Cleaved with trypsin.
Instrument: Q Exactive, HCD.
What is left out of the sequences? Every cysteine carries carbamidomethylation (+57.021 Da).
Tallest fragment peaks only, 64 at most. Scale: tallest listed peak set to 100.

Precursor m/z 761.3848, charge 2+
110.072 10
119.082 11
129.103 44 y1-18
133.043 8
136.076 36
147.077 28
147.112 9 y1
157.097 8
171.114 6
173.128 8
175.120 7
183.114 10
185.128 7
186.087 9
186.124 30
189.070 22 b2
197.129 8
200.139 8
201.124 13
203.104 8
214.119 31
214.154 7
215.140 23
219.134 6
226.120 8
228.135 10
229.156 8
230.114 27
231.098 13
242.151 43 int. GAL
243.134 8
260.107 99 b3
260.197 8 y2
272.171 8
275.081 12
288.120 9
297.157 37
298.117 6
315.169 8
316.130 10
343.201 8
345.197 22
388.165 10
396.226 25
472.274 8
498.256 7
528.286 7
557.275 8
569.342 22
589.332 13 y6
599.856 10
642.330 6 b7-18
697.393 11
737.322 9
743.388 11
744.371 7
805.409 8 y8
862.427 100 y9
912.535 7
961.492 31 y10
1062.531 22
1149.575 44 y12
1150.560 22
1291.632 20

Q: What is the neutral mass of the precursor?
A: In daltons, 1520.755, from (m/z − 1.00728) × 2.

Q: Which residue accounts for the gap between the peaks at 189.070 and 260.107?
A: It works out to 71.037, which fits alanine (A) (residue mass 71.037).

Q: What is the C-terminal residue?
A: Lysine, symbol K.

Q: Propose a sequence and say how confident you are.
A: MGALSTVGSEGSANLK
Est. probability: 0.99
Next best: none found

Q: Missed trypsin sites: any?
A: No, none.

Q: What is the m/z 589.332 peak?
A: m/z: 589.332 | Ion: y6 | Description: the last 6 residues (GSANLK), charge 1+

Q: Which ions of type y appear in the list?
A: y1, y2, y6, y8, y9, y10 and y12.